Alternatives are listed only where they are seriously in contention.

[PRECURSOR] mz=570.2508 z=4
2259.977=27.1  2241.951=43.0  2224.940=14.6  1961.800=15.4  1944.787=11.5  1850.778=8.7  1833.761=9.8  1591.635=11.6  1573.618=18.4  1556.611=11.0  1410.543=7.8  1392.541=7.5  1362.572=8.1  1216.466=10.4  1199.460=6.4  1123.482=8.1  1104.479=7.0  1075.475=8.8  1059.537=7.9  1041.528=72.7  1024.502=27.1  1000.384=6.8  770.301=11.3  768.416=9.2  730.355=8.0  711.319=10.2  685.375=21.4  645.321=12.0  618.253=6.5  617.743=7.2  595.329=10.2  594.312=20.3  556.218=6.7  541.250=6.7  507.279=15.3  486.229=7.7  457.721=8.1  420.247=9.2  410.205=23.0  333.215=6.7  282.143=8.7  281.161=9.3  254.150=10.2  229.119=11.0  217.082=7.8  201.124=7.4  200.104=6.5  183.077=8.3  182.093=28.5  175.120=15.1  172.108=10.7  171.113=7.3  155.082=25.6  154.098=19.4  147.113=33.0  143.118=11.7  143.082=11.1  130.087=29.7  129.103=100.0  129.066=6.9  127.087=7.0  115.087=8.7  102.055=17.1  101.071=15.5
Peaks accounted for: 101.071 a1 | 102.055 immonium E | 129.103 y1-H2O | 130.087 y1-NH3 | 147.113 y1 | 172.108 a2 | 182.093 b2-H2O | 183.077 b2-NH3 | 200.104 b2 | 281.161 b3-H2O | 282.143 b3-NH3 | 333.215 y3 | 410.205 b4-H2O | 420.247 y4 | 507.279 y5 | 541.250 b5-H2O | 594.312 y6 | 617.743 y11^2+ | 770.301 b13-NH3^2+ | 1000.384 y9-H2O | 1075.475 y19^2+ | 1216.466 y11-H2O | 1362.572 y12 | 1410.543 b12-NH3 | 1556.611 b13 | 1591.635 y14 | 1833.761 y16-NH3 | 1850.778 y16 | 1961.800 y17-H2O
Peptide call: QAVEMKNDKSEEEQSSSSVK, carrying a calcium ion in place of two protons (+37.947 Da) at an undetermined site (0.90)
From protein: Heterogeneous nuclear ribonucleoproteins C1/C2 (HNRNPC, P07910)
Organism: Homo sapiens
Measured neutral mass: 2276.974 Da

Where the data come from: Taxon: Homo sapiens. Recorded for this sample: strain: HCT116 RAD21-mAID-mClover OsTIR1; material: chromatin-bound protein immunoprecipitate. Digested with trypsin. The instrument was Q Exactive. The software merged each recognised isotope cluster into one peak at charge 1.